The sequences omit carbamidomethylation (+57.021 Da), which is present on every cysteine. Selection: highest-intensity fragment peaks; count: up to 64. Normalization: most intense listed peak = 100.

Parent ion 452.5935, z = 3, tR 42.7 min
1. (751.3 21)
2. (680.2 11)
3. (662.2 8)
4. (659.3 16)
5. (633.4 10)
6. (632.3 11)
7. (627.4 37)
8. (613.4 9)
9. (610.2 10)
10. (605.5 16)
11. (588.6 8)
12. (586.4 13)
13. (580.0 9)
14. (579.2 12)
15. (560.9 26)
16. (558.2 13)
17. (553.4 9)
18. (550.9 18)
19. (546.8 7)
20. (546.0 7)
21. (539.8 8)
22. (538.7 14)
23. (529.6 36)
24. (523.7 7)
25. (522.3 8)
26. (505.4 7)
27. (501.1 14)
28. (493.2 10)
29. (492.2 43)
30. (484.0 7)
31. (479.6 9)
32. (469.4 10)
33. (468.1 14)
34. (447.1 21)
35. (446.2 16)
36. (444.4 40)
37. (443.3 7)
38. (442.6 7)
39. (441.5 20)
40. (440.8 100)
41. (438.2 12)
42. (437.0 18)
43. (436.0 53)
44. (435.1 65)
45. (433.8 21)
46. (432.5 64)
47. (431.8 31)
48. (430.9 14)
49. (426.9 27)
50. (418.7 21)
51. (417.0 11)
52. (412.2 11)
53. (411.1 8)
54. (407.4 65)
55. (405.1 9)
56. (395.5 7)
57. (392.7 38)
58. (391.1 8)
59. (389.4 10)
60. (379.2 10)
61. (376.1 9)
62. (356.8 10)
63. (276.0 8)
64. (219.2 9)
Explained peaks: 432.5 = y7++, 492.2 = b4, 751.3 = y6, 605.5 = b10++ or b5, 680.2 = y5, 379.2 = b3, 493.2 = b4 isotope, 376.1 = y6++, 553.4 = y9++, 276.0 = y2
Peptide: HLQILAEFKEK
Confidence: 99%
Monoisotopic mass: 1354.7609 Da
Backbone bonds with an ion: 6 of 10
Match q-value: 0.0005

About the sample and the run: Proteins were proteolysed with trypsin. Fragmented using CID. Fragments were measured at unit resolution, so match them within 0.5 m/z.